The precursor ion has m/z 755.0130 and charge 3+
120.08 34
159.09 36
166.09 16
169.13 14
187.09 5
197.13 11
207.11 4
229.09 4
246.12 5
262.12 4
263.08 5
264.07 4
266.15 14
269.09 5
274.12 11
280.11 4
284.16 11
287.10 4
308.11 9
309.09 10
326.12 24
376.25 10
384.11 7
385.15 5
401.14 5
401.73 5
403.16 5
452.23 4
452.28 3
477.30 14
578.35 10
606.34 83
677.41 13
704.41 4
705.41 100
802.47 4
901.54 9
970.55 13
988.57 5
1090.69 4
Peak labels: {"y_1 +F": 166.09, "y_2 +C[Carbamidomethyl]": 326.12, "b_1 +[TMTpro]-A": 376.25, "b_2 +T": 477.30, "b_3 +E": 606.34, "b_4 +V": 705.41, "b_5 +P": 802.47, "b_6 +V": 901.54, "b_7 +S": 988.57, "y_2-H2O": 308.11, "b_7-H2O": 970.55, "a_3": 578.35, "a_4": 677.41, "internal VP-CO": 169.13, "internal VP": 197.13, "internal NN": 229.09, "internal SW-CO": 246.12, "internal FN": 262.12, "internal PVS-H2O": 266.15, "internal SW": 274.12, "internal PVS": 284.16, "internal NGD": 287.10, "internal SWE-H2O": 385.15, "internal NNGD": 401.14, "internal SWE": 403.16, "immonium F": 120.08, "immonium W": 159.09}
Best match: [TMTpro]-ATEVPVSWESFNNGDC[Carbamidomethyl]F
Confidence: 99%
Elemental formula: C94[13C]7H144N22[15N]2O33S
Intensity explained: 88%
Bonds covered: 9 of 16
Cleavage: one end was not made by the enzyme

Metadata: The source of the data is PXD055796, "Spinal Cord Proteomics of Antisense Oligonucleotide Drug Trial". The sample derives from Homo sapiens. Recorded for this sample: run type: fraction series; material: spinal cord tissue; extract: high-pH reversed-phase peptide fraction; fraction: 62. Digested with trypsin. Peptides were fragmented with HCD and the spectra were recorded on Orbitrap Astral.